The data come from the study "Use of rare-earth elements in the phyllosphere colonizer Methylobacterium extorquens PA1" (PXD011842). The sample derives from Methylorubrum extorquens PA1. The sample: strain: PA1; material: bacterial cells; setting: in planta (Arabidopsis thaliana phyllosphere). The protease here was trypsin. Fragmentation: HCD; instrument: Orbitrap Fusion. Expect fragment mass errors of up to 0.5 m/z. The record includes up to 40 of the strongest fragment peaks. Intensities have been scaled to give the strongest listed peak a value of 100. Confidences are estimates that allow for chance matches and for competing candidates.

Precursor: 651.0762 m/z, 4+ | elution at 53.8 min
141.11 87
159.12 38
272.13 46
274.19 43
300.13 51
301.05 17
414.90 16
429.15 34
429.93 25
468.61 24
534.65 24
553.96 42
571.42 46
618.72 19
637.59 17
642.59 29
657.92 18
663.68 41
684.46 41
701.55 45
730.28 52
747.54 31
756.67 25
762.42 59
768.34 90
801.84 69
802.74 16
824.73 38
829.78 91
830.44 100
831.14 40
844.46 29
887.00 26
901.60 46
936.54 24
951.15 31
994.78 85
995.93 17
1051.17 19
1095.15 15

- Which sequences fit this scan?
  IWNSLSVNGHSDQVQHDLPAEVR
Confidence in the match: 99%

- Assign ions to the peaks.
  y22+++	830.44
y21+++	768.34
y18++	994.78
y20+++	730.28
b2	300.13
y16++	901.60
y5	571.42
a2	272.13
b6	701.55
y2	274.19
y6	684.46
y18+++	663.68
imm. W	159.12
y13++	747.54
y17++	951.15
y15++	844.46
y8	936.54
y19++	1051.17
y11-H2O++	637.59

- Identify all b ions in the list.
  b2 and b6.

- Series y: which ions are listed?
  y2, y5, y6, y8, y13, y15, y16, y17, y18, y19, y20, y21 and y22.